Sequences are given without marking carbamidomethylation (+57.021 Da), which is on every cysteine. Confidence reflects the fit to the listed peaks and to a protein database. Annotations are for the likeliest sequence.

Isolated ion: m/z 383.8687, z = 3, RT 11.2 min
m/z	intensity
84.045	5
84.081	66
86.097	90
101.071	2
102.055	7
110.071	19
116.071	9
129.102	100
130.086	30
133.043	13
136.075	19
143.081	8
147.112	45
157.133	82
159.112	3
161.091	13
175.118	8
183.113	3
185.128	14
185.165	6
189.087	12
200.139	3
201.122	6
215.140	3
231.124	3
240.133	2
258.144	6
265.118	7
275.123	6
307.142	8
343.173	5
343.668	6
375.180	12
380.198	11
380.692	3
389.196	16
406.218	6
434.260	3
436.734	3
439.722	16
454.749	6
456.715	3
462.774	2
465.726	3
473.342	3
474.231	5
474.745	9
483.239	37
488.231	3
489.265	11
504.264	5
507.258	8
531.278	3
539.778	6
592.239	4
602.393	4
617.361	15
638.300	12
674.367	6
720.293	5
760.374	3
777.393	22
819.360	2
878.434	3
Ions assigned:
immonium Q-NH3: 84.045
immonium K-NH3: 84.081
immonium L/I: 86.097
immonium Q: 101.071
y1-H2O: 129.102
y1-NH3: 130.086
immonium C(cam): 133.043
y1: 147.112
a2: 157.133
int ST-CO: 161.091
int LS-H2O: 183.113
b2: 185.128
int ST: 189.087
int LS: 201.122
y6-H2O++: 380.198
y6++: 389.196
y7++: 439.722
y8-H2O++: 474.231
y8++: 483.239
y4: 489.265
y9++: 539.778
y5: 617.361
y6: 777.393
y7: 878.434
Ranking:
- ALSTCKDQVK, 0.99
Mods: only the fixed ones
Calculated monoisotopic mass: 1148.5860 Da
Matched intensity: 73%
Bonds covered: 7 of 9
Protein match: Putative odorant binding protein 9 (OBP09, G8B1L4)
Species: Nasonia vitripennis
Precursor neutral mass: 1148.584 Da
Residues the ladder does not order: D7-V9

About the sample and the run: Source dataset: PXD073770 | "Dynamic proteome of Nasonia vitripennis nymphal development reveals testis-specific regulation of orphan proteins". The specimen is from Nasonia vitripennis. The peptides come from proteins digested with trypsin. Analysis was carried out on Q Exactive HF.